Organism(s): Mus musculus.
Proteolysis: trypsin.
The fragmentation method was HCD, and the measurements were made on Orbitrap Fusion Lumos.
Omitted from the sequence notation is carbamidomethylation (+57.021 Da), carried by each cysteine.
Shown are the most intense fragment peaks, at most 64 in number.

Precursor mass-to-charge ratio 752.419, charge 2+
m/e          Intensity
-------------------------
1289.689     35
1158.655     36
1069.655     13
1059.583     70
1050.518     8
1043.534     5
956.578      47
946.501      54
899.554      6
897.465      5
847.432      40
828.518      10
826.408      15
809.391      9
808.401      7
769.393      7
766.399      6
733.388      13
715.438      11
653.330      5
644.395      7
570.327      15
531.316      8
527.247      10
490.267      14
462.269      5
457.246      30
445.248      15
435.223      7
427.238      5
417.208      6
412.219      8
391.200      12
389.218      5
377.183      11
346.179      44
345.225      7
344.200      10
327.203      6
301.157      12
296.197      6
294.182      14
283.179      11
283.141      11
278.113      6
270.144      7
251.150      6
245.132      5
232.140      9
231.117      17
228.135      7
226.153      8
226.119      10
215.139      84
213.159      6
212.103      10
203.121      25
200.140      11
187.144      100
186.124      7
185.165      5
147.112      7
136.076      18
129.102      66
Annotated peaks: 147.112: y1 +K, 294.182: y2 +F, 457.246: y3 +Y, 570.327: y4 +I, 733.388: y5 +Y, 847.432: y6 +N, 946.501: y7 +V, 1059.583: y8 +L, 1158.655: y9 +V, 1289.689: y10 +M, 215.139: b2 +TL, 346.179: b3 +M, 445.248: b4 +V, 129.102: y1-H2O, 427.238: b4-H2O, 187.144: a2, 185.165: internal VL-CO, 203.121: internal MV-CO, 213.159: internal VL, 231.117: internal MV, 245.132: internal LM, 278.113: internal NY, 327.203: internal LVN, 344.200: internal LMV, 377.183: internal VNY, 391.200: internal NYI, 490.267: internal LVNY, 136.076: Y immonium
Interpretation: TLMVLVNYIYFK (99%)
PTMs: none
Monoisotopic mass: 1502.8207 Da
Share of listed intensity explained: 69%
Cleavages seen: 10 of 11
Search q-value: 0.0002
Stretches of unproven order: T1-L2